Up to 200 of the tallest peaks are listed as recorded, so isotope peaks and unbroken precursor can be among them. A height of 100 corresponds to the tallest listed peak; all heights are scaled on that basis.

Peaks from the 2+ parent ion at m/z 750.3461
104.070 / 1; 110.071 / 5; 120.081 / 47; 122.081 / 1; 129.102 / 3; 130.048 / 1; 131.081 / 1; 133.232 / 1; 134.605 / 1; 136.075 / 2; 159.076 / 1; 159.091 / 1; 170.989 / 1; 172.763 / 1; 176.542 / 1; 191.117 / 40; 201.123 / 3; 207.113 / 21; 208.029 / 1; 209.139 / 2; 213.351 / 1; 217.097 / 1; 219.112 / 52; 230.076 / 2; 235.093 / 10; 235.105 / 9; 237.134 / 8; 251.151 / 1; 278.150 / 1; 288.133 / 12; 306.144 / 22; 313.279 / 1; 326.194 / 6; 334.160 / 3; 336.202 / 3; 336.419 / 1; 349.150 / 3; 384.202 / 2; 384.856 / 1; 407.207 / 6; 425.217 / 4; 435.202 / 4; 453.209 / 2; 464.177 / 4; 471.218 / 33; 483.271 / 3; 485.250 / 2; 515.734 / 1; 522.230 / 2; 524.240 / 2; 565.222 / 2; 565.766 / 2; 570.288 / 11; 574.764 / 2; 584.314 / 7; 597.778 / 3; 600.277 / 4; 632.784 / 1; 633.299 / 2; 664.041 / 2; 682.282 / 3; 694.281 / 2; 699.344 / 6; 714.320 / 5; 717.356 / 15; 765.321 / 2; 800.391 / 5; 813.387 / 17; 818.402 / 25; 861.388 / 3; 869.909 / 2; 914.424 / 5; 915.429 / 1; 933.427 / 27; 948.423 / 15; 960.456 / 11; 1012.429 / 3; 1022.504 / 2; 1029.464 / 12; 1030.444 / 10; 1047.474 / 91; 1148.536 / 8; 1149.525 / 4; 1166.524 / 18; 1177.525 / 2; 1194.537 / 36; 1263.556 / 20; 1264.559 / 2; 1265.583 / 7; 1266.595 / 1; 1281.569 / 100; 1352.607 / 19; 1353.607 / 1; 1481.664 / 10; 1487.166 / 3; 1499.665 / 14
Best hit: FASFNDTFVHVTD
Reliability: 0.99
Other possibilities: -
Mods: none | Elemental formula: C69H94N16O22 | Intensity explained: 83% | Cleavages seen: 11 of 12 | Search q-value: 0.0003 | Precursor neutral mass: 1498.678 Da | Residues the ladder does not order: T12-D13
Annotation: [(235.093, "y2+"), (334.160, "y3+"), (471.218, "y4+"), (570.288, "y5+"), (717.356, "y6+"), (818.402, "y7+"), (933.427, "y8+"), (1047.474, "y9+"), (524.240, "y9++"), (1194.537, "y10+"), (597.778, "y10++"), (1281.569, "y11+"), (1352.607, "y12+"), (219.112, "b2+"), (306.144, "b3+"), (453.209, "b4+"), (682.282, "b6+"), (1029.464, "b9+"), (1166.524, "b10+"), (1265.583, "b11+"), (633.299, "b11++"), (699.344, "y6-H2O+"), (800.391, "y7-H2O+"), (1030.444, "y9-NH3+"), (1263.556, "y11-H2O+"), (288.133, "b3-H2O+"), (435.202, "b4-H2O+"), (765.321, "b7-H2O+"), (1012.429, "b9-NH3+"), (574.764, "b10-H2O++"), (191.117, "a2+"), (278.150, "a3+"), (425.217, "a4+"), (131.081, "internal-AS-CO"), (159.076, "internal-AS"), (201.123, "internal-VT"), (207.113, "internal-SF-CO"), (209.139, "internal-VH-CO"), (217.097, "internal-SF-H2O"), (230.076, "internal-ND"), (235.105, "internal-SF"), (237.134, "internal-VH"), (336.202, "internal-VHV"), (349.150, "internal-SFN"), (384.202, "internal-FVH"), (464.177, "internal-SFND"), (483.271, "internal-FVHV"), (485.250, "internal-TFVH"), (110.071, "imm. H"), (120.081, "imm. F"), (1264.559, "y11-H2O+ iso1"), (1266.595, "b11+ iso1"), (1353.607, "y12+ iso1")]

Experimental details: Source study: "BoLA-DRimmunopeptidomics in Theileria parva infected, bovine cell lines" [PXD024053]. Sample organism: Bos taurus. Cell lysis, BoLA-I depletion then BoLA-DR immunoaffinity capture (ILA-21), acid elution, RP-HPLC fractionation with odd/even pooling; nanoLC-MS/MS on PepMap C18, HCD top20 on Orbitrap Fusion Lumos or Q Exactive HF-X. The samples were not digested with a protease.